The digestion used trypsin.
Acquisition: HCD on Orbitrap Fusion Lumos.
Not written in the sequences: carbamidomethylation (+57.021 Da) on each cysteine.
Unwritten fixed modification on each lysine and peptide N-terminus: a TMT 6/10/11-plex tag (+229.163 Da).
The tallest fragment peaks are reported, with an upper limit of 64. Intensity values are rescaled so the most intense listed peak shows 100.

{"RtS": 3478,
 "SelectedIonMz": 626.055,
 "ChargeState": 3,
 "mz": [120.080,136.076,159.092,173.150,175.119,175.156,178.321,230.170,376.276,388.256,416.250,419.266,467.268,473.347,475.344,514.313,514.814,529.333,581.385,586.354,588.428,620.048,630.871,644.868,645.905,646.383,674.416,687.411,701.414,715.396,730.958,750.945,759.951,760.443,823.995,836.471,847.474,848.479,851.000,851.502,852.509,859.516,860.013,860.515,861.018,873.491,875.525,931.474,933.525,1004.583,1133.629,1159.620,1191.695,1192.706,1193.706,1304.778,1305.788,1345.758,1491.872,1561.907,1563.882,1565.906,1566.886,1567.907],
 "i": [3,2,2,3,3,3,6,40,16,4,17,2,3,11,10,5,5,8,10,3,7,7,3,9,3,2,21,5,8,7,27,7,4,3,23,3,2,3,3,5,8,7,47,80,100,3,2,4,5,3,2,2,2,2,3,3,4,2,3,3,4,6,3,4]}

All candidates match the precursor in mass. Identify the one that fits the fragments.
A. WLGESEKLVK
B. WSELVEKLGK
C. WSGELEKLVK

Best fit: A
b and y ions with a match: 16 for A, 4 for B and 10 for C.

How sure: confident
Interpreted peaks: 159.092 imm W, 230.170 tag ion, 376.276 y1, 388.256 a1, 416.250 b1, 473.347 y4(2+), 475.344 y2, 529.333 b2, 581.385 y6(2+), 586.354 b3, 588.428 y3, 620.048 prec-H2O(3+), 644.868 b7(2+), 645.905 y7(2+), 674.416 y8(2+), 701.414 b8(2+), 715.396 b4, 730.958 y9(2+), 750.945 b9(2+), 931.474 b6